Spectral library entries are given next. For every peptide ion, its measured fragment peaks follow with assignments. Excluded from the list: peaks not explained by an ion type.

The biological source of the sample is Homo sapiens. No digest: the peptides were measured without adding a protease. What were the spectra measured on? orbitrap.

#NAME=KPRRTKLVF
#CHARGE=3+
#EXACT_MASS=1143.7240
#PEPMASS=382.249
|m/z|norm. int.|label|
|---|---|---|
|84.082|13|immonium K-NH3|
|86.097|9|immonium L/I|
|120.081|26|immonium F|
|166.086|27|y(1)|
|376.572|3|precursor-NH3^3+|
|767.494|6|b(6)|
|852.590|19|a(7)|
|862.574|13|b(7)-H2O|
|880.584|14|b(7)|
|951.657|100|a(8)|
|962.626|12|b(8)-NH3|
|979.652|44|b(8)|
|1016.630|2|y(8)|
|1144.726|49|precursor|
Certainty: secure